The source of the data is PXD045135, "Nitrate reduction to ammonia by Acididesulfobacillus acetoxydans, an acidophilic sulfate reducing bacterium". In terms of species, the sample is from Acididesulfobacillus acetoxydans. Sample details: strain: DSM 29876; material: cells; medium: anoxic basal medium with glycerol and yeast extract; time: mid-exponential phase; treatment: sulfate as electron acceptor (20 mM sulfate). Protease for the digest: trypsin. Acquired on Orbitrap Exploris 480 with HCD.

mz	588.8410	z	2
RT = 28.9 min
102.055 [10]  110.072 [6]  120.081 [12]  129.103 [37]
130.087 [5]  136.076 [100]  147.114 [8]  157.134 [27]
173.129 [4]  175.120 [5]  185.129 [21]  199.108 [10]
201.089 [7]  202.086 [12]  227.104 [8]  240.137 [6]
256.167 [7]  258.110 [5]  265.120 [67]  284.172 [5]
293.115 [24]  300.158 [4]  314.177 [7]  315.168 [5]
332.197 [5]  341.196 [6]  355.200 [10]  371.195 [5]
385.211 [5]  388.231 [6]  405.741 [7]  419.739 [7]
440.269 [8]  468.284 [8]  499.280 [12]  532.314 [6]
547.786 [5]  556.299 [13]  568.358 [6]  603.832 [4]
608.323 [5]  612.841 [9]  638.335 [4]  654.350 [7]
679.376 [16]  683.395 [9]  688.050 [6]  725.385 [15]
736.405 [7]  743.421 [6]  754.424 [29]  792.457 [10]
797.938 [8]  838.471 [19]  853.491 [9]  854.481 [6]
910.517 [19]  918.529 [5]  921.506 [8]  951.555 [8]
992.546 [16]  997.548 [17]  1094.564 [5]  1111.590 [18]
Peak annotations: 147.114: y_1, 332.197: y_3, 532.314: y_5, 679.376: y_6, 792.457: y_7, 921.506: y_8, 992.546: y_9, 185.129: b_2, 256.167: b_3, 385.211: b_4, 129.103: y_1-H2O, 130.087: y_1-NH3, 315.168: y_3-NH3, 388.231: y_7-NH3(2+), 157.134: a_2, 102.055: imm E, 120.081: imm F
Suggested sequence: ALAELFTVQGK
P(correct): 0.99
Alternative assignments: none close
Mods: none; Precursor error: +10.5 ppm; Backbone bonds with an ion: 7 of 10; Observed mass: 1175.667 Da; Order taken from the database: A1-L2, T7-V8, Q9-G10
Further peaks fit a co-eluting peptide: YEPEKIADALLNSGVADKVGHK, 4+, precursor 589.32. Ions: 284.172: y_2, 293.115: b_2, 341.196: y_3, 568.358: y_5, 754.424: y_7, 853.491: y_8, 910.517: y_9, 997.548: y_10, 1111.590: y_11